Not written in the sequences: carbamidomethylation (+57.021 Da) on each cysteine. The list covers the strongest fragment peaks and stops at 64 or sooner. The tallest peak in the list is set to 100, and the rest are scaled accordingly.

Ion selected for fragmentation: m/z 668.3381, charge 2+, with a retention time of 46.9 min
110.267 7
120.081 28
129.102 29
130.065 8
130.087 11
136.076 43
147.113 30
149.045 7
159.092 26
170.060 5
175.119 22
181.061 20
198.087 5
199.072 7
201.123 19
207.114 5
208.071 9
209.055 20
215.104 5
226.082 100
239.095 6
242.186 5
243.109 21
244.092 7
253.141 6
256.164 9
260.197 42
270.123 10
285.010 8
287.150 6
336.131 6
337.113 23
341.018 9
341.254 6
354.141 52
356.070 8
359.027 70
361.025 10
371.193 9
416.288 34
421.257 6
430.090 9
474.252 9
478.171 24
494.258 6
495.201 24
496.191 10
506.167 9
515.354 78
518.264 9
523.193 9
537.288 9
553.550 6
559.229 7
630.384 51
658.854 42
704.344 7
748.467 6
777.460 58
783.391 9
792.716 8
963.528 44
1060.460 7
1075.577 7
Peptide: ENQWFDVGVIK at M+1
Reliability: highly likely, 90%
Chemical formula: C62H91N15O18
Monoisotopic mass: 1333.6667 Da
Intensity explained: 54%
Cleavages seen: 8 of 10
Source protein: Host cell factor 1 (HCFC1, P51610)
Residues whose order the peaks leave open: E1-N2, G8-V9
Explained peaks:
110.267 7 ?
120.081 28 imm. F
129.102 29 y1-H2O
130.065 8 ?
130.087 11 y1-NH3
136.076 43 ?
147.113 30 y1
149.045 7 ?
159.092 26 imm. W
170.060 5 ?
175.119 22 ?
181.061 20 ?
198.087 5 ?
199.072 7 ?
201.123 19 ?
207.114 5 ?
208.071 9 ?
209.055 20 ?
215.104 5 int DV
226.082 100 b2-H2O
239.095 6 ?
242.186 5 y2-H2O
243.109 21 int NQ
244.092 7 b2
253.141 6 ?
256.164 9 int VGV
260.197 42 y2
270.123 10 ?
285.010 8 ?
287.150 6 ?
336.131 6 ?
337.113 23 ?
341.018 9 ?
341.254 6 y3-H2O
354.141 52 b3-H2O
356.070 8 ?
359.027 70 ?
361.025 10 ?
371.193 9 int DVGV
416.288 34 y4
421.257 6 ?
430.090 9 ?
474.252 9 ?
478.171 24 ?
494.258 6 ?
495.201 24 ?
496.191 10 ?
506.167 9 ?
515.354 78 y5
518.264 9 ?
523.193 9 ?
537.288 9 y9-H2O++
553.550 6 ?
559.229 7 ?
630.384 51 y6
658.854 42 ?
704.344 7 ?
748.467 6 ?
777.460 58 y7
783.391 9 ?
792.716 8 ?
963.528 44 y8
1060.460 7 ?
1075.577 7 ?

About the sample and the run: Sample: Homo sapiens. Protein digestion was performed with trypsin. Dissociation method: HCD.